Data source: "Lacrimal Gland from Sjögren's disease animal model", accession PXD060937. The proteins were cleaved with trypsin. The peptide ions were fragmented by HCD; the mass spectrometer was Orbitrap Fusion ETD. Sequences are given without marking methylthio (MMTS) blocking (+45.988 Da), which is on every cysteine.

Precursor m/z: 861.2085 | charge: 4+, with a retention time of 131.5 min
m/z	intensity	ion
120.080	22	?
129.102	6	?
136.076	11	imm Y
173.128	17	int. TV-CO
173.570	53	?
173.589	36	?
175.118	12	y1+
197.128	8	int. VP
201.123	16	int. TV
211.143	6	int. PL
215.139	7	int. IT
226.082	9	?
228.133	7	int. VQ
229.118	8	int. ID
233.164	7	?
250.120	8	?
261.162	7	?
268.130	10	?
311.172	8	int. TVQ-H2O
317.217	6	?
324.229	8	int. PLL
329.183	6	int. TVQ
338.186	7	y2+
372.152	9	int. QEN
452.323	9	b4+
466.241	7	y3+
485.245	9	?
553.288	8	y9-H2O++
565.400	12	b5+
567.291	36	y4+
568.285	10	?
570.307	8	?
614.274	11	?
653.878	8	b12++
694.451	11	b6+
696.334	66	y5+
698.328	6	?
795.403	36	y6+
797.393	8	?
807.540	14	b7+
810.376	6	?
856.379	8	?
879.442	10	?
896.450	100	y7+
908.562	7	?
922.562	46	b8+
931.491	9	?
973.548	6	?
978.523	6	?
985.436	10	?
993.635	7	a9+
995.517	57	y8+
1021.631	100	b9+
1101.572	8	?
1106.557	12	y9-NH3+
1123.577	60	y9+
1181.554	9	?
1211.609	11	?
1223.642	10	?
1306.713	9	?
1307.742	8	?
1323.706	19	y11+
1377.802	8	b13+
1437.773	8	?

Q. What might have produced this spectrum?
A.
1) KPLLIEIDVPSTAQENQEITVQVTVETQYR (prob. 0.99)